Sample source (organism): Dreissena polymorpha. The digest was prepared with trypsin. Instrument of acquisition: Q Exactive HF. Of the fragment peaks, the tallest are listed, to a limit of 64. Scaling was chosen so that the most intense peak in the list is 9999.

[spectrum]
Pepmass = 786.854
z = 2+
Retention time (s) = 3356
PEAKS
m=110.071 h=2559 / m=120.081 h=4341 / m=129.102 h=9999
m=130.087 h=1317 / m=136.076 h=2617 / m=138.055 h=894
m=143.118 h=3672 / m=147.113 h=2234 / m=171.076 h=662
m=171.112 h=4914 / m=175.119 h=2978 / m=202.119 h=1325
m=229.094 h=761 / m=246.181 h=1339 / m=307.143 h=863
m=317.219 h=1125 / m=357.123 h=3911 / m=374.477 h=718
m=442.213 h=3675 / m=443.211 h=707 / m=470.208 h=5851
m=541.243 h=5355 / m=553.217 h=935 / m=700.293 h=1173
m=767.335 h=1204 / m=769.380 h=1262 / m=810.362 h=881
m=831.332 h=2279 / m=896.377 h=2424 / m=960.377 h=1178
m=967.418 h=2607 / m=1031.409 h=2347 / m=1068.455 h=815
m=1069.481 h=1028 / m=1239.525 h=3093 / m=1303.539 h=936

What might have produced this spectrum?
AVVGNTAEMFC(+57.02)M(+15.99)AR
P(correct): 0.95

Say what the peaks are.
120.081 imm F, 143.118 a2, 171.112 b2, 175.119 y1, 553.217 y4, 700.293 y5, 767.335 y6-CH4SO, 831.332 y6, 896.377 y7-CH4SO, 960.377 y7, 967.418 y8-CH4SO, 1031.409 y8, 1068.455 y9-CH4SO, 1239.525 y11-CH4SO, 1303.539 y11

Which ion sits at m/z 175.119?
m/z 175.119 is assigned as y1, that is, the last residue (R), charge 1+.

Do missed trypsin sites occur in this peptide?
None were missed.

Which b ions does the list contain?
b2.

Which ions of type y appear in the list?
y1, y4, y5, y6, y7, y8 and y11.